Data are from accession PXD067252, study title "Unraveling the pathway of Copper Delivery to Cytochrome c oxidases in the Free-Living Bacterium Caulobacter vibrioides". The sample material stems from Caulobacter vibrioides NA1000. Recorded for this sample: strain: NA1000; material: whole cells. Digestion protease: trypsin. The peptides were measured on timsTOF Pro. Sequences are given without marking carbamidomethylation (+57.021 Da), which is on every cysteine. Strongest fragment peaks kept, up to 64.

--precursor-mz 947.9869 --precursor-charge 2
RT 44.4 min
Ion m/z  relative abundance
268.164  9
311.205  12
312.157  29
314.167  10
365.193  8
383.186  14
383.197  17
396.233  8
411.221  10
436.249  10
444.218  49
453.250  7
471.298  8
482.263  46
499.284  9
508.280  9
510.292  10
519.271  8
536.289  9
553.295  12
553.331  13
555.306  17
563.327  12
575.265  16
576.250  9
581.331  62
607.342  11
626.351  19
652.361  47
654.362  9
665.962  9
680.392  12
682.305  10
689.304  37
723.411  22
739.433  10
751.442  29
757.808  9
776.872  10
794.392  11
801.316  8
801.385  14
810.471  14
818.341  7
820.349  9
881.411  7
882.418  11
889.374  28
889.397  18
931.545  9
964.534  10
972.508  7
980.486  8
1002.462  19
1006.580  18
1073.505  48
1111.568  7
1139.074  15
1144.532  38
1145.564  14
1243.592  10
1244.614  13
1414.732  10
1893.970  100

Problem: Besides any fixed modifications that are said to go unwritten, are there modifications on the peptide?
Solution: No, there is none to report.

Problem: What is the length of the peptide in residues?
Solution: Number of residues: 19.

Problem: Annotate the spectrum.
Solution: 444.218: y4, 575.265: y5, 689.304: y6, 818.341: y7, 889.374: y8, 1002.462: y9, 1073.505: y10, 1144.532: y11, 1243.592: y12, 268.164: b3, 383.197: b4, 482.263: b5, 581.331: b6, 652.361: b7, 751.442: b8, 1006.580: b11, 801.316: y7-NH3, 563.327: b6-H2O, 553.331: a6, 312.157: internal PVD, 314.167: internal VDV, 411.221: internal PVDV, 510.292: internal PVDVV

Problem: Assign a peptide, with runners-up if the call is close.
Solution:
* APVDVVAVAALAENMPDGR - 99%

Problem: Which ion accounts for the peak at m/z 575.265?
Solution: Assignment for m/z 575.265: y5, i.e. the last 5 residues (MPDGR), charge 1+.

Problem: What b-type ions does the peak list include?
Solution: b3, b4, b5, b6, b7, b8 and b11.

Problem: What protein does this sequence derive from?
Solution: Probable cytosol aminopeptidase (pepA, A0A0H3C759), residues 336 to 354.